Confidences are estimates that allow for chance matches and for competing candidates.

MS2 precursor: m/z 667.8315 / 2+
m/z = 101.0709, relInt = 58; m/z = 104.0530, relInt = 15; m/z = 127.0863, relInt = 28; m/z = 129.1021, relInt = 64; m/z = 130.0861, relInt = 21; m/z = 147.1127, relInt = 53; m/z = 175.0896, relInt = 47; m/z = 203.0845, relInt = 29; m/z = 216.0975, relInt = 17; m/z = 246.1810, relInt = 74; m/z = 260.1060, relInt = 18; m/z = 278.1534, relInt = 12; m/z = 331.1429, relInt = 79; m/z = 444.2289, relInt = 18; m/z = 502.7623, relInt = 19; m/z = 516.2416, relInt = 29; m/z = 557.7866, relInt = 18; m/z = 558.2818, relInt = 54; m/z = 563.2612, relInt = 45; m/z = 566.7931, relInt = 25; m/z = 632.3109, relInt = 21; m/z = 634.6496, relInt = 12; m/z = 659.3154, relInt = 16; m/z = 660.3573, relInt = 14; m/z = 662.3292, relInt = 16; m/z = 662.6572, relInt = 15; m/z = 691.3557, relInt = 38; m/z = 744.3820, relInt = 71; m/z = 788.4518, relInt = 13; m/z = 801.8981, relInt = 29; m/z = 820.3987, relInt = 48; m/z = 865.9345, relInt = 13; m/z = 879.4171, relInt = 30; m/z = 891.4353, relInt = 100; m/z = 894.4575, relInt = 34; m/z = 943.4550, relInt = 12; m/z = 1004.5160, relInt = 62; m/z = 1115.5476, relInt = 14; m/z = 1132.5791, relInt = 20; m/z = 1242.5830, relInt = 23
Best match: AMQLAEKGNNMK [0.99]
PTMs: none; Elemental formula: C54H95N17O18S2; Precursor error: +0.2 ppm; Matched intensity: 67%; Bond coverage: 9 of 11; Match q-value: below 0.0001; Species: Akkermansia muciniphila; Order taken from the database: G8-N10
Assignments:
m/z 101.0709: imm. Q
m/z 104.0530: imm. M
m/z 129.1021: y1-H2O
m/z 130.0861: y1-NH3
m/z 147.1127: y1
m/z 175.0896: a2
m/z 203.0845: b2
m/z 260.1060: int MQ
m/z 278.1534: y2
m/z 331.1429: b3
m/z 444.2289: b4
m/z 502.7623: y9(2+)
m/z 557.7866: y10-H2O(2+)
m/z 558.2818: y10-NH3(2+)
m/z 563.2612: y5
m/z 566.7931: y10(2+)
m/z 632.3109: y11(2+)
m/z 659.3154: p-NH3(2+)
m/z 691.3557: y6
m/z 820.3987: y7
m/z 891.4353: y8
m/z 1004.5160: y9
m/z 1115.5476: y10-NH3
m/z 1132.5791: y10

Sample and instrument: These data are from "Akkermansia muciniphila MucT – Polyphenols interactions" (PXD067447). Sample species: Akkermansia muciniphila ATCC BAA-835. Sample conditions: strain: MucT (ATCC BAA-835); material: cells; medium: basal medium; treatment: vehicle control; time: 21 h. Digestion of the proteins employed trypsin. Recorded with HCD fragmentation (instrument: Orbitrap Exploris 480).